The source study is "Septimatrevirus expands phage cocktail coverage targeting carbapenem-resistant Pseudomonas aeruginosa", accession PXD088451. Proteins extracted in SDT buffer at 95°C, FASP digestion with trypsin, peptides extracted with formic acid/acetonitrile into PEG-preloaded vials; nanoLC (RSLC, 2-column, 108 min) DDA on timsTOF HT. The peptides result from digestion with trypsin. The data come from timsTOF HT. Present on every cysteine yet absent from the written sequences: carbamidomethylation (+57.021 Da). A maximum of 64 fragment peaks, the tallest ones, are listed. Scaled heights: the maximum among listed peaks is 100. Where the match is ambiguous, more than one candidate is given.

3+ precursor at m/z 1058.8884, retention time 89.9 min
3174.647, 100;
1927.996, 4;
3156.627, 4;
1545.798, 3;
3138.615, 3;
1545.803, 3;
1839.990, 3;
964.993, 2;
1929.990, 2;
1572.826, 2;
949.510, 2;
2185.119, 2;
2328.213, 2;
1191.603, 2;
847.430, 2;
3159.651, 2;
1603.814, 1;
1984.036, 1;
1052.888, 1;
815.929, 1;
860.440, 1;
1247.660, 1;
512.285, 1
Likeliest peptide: LTKPAGSTAYVSAPIDGPLGSGSTVTFSFFAK (high, 90%)
Molecular formula: C146H224N34O45; Calculated mass: 3173.6285 Da; Precursor error: +4.7 ppm; Cleavages seen: 8 of 31; Source protein: Uncharacterized protein (A0A6M4B741); Protein positions: 247-278; Neutral mass: 3173.643 Da; Order taken from the database: L1-Y10, V11-A13, P14-D16, P18-L19, G20-S21, G22-V25, T26-S28, F29-K32
Peak annotations:
3174.647, 100 precursor+;
1927.996, 4 y(19)+;
3156.627, 4 ?;
1545.798, 3 y(15)+;
3138.615, 3 ?;
1545.803, 3 ?;
1839.990, 3 b(19)+;
964.993, 2 ?;
1929.990, 2 ?;
1572.826, 2 b(16)+;
949.510, 2 ?;
2185.119, 2 y(22)+;
2328.213, 2 b(25)+;
1191.603, 2 y(11)+;
847.430, 2 y(7)+;
3159.651, 2 ?;
1603.814, 1 ?;
1984.036, 1 b(21)+;
1052.888, 1 precursor-H2O+++;
815.929, 1 ?;
860.440, 1 ?;
1247.660, 1 b(13)+;
512.285, 1 y(4)+